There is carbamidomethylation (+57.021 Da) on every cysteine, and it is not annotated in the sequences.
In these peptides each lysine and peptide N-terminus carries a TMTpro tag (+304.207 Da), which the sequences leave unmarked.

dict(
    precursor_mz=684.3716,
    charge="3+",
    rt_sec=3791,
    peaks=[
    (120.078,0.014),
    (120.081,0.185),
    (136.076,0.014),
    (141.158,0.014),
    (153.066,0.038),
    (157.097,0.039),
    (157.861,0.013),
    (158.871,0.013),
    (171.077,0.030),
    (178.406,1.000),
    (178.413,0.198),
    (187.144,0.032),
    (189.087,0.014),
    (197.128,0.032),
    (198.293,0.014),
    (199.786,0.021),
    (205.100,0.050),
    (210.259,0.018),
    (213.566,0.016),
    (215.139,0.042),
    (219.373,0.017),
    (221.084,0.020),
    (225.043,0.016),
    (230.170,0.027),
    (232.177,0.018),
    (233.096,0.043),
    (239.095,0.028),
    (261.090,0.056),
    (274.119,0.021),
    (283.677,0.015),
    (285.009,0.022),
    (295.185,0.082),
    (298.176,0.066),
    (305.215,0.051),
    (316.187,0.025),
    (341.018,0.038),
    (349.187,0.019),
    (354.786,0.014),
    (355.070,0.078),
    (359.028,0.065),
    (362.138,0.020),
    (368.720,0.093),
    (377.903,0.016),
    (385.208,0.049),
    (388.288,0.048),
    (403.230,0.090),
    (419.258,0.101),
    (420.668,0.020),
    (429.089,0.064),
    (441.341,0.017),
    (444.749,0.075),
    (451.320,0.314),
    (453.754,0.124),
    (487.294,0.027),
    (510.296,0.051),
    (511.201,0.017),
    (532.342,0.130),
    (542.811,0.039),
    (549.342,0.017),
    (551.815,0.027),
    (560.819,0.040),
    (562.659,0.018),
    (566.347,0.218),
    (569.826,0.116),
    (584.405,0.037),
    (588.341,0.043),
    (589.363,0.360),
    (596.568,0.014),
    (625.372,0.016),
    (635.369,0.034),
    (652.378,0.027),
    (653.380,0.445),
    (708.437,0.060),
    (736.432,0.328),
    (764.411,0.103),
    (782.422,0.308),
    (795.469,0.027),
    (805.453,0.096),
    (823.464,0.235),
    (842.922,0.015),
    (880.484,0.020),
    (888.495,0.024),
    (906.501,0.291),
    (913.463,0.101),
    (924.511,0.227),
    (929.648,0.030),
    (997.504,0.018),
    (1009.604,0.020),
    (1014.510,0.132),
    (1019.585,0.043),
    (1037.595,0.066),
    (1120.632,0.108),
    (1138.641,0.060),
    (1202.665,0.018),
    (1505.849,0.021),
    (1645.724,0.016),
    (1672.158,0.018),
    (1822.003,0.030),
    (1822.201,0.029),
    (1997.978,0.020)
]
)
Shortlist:
1. NIGFSTLTMESDK, 0.99
Precursor error: +1.4 ppm
Explained intensity: 58%
Backbone bonds with an ion: 12 of 12
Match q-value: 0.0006
Observed mass: 2050.093 Da
Cleavage: one end was not made by the enzyme
Order not fixed by the main ion series: none
Fragment assignments: immonium F 120.081, int. ST-H2O 171.077, int. TL-CO 187.144, int. ST 189.087, int. TL-H2O 197.128, int. TM-CO 205.100, int. TL 215.139, int. TM 233.096, int. ME 261.090, y2++ 283.677, int. TLT-H2O 298.176, intact tag 305.215, int. TLT 316.187, int. TME 362.138, b1 419.258, y1 451.320, b2 532.342, y2 566.347, b3 589.363, y3-H2O 635.369, y3 653.380, a4 708.437, b4 736.432, y4-H2O 764.411, y4 782.422, a5 795.469, b5-H2O 805.453, b5 823.464, b6-H2O 906.501, y5 913.463, b6 924.511, a7 1009.604, y6 1014.510, b7-H2O 1019.585, b7 1037.595, b8-H2O 1120.632, b8 1138.641

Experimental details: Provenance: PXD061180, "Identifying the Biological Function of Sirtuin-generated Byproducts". The sample was obtained from Homo sapiens. Sample details: strain: HCT116; material: cell lysate; extract: soluble fraction after 48-58 °C heat gradient; multiplexed treatments: water control, O-acetyl-ADP-ribose, ADP-ribose, nicotinamide, NAD, AMP (1 mM each). Proteins were digested with trypsin. Instrument: Orbitrap Fusion Lumos; fragmentation: HCD.